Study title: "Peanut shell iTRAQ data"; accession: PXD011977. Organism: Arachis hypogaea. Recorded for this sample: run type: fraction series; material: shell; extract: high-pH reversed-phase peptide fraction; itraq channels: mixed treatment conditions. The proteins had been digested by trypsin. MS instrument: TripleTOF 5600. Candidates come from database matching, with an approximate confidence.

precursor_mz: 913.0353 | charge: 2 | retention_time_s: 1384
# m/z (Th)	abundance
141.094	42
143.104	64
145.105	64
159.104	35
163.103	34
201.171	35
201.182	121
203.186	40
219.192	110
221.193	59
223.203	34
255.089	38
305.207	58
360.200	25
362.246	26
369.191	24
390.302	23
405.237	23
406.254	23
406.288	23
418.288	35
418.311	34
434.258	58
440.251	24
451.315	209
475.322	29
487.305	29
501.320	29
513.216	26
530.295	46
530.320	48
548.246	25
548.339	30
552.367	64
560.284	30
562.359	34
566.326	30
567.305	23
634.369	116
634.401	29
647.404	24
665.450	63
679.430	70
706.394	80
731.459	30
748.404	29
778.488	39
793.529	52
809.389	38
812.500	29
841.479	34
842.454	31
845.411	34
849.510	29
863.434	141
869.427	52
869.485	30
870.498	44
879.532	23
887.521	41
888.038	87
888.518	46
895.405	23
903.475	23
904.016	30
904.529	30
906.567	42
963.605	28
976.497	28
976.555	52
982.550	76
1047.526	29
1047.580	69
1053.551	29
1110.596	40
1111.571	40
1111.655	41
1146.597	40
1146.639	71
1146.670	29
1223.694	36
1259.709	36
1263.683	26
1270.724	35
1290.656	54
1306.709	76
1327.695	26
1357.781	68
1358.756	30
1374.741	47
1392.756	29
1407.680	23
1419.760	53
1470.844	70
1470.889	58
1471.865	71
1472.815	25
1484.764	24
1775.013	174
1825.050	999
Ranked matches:
  (itraq8)-TIDNDIAVIDK(itraq8), probability 0.99
Modifications: an iTRAQ 8-plex tag on the N-terminus and an iTRAQ 8-plex tag on K11; Formula: C66[13C]14H137N19[15N]2O26; Calculated monoisotopic mass: 1824.0454 Da; Intensity explained: 38%; Backbone bonds with an ion: 9 of 10; Species: Arachis hypogaea; Observed mass: 1824.056 Da; Order taken from the database: I6-A7
Fragment assignments:
* 406.254 = b1
* 451.315 = y1
* 530.320 = y7-H2O++
* 548.339 = y2-H2O
* 634.369 = b3
* 679.430 = y3
* 748.404 = b4
* 778.488 = y4
* 845.411 = b5-H2O
* 863.434 = b5
* 904.016 = precursor-H2O++
* 904.529 = precursor-NH3++
* 1047.580 = b7
* 1146.639 = b8
* 1259.709 = b9
* 1306.709 = y9
* 1374.741 = b10
* 1825.050 = precursor